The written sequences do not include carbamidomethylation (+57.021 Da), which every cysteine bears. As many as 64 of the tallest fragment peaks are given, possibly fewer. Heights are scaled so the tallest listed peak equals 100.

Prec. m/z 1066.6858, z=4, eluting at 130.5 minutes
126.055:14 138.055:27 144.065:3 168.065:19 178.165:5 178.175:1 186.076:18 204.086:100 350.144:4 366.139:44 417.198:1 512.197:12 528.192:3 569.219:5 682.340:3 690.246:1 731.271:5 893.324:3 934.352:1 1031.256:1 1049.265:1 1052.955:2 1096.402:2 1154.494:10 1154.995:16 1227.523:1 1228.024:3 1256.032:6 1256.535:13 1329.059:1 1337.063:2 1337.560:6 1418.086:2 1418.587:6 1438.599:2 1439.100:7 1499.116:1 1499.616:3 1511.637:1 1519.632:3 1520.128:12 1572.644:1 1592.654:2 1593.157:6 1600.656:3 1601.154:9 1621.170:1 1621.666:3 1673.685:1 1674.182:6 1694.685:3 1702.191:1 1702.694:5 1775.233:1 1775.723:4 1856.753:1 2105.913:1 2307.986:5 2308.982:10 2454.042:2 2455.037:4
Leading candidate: no peptide assigned

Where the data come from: Proteins reduced (DTT), alkylated (iodoacetamide), trypsin digested twice, desalted on C18/HLB; intact glycopeptides enriched by Oasis MAX and/or ZIC-HILIC in different orders; some treated with exoglycosidases; LC-MS/MS on Orbitrap Fusion Lumos with stepped collision energy. Conditions of this sample: organism: Mus musculus; material: brain; treatment: untreated; extract: C18 desalting, MAX then HILIC glycopeptide enrichment. The protein sample was treated with trypsin for digestion. Instrument and fragmentation method: Orbitrap Fusion Lumos, HCD.